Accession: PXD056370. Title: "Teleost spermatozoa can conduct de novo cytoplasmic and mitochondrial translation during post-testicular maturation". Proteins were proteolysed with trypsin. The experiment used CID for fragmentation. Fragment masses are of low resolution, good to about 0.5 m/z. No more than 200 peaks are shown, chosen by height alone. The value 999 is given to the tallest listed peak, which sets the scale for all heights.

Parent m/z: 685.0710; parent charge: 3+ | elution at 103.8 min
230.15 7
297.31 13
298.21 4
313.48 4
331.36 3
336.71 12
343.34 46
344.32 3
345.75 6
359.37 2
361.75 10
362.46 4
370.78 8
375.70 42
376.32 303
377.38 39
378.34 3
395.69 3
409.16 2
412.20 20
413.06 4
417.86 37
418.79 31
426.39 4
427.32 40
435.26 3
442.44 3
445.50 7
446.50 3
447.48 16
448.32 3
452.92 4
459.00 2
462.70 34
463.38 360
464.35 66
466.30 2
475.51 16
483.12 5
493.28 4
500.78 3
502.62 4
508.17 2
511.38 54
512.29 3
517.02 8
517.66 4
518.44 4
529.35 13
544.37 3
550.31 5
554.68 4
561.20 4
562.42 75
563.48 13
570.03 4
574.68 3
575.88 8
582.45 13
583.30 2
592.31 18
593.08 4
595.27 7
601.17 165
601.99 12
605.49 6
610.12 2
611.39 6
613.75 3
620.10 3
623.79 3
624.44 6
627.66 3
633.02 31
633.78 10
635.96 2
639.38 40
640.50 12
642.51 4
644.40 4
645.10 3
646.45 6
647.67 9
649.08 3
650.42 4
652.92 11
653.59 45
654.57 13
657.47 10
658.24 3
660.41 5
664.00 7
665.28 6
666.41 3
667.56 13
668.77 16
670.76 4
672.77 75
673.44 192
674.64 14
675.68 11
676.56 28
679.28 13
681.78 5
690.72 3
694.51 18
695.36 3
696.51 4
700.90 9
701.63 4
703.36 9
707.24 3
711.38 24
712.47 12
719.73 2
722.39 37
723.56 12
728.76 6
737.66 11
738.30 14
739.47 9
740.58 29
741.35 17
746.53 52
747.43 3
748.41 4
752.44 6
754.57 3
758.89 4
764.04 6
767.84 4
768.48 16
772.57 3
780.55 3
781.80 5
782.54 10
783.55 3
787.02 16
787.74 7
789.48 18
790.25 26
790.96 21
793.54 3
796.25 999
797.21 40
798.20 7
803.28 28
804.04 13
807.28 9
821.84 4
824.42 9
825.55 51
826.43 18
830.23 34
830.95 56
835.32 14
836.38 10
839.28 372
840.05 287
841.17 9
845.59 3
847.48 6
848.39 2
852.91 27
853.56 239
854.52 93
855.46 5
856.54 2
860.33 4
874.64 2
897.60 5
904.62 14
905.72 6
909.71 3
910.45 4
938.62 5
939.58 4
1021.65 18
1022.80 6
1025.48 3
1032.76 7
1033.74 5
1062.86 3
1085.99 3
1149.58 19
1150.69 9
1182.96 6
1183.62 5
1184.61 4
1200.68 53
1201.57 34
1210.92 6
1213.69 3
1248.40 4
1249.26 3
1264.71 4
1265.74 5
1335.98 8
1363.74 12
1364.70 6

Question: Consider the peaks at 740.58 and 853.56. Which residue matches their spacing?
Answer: The gap is 112.98, which matches leucine or isoleucine (L/I), residue mass 113.08.

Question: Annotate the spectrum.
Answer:
* 376.32 = y1 +K(tmt)
* 463.38 = y2 +S
* 562.42 = y3 +V
* 1200.68 = y9
* 601.17 = y9 2+
* 343.34 = b1 +(tmt)-L
* 511.38 = b3 +PA
* 653.59 = b5 +AA
* 740.58 = b6 +S
* 853.56 = b7 +L
* 633.02 = b11 2+
* 746.53 = b13 2+ +VQ
* 796.25 = b14 2+ +V
* 839.28 = b15 2+ +S
* 722.39 = b6-H2O
* 825.55 = a7
* 673.44 = y4-NH3 or b12-H2O 2+
* 377.38 = y1 13C
* 464.35 = y2 13C
* 512.29 = b3 13C
* 563.48 = y3 13C
* 654.57 = b5 13C
* 723.56 = b6-H2O 13C
* 854.52 = b7 13C
* 1201.57 = y9 13C

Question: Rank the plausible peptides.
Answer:
#1 (tmt)-LPAAASLPAQDVQVSK(tmt) (prob. 99%)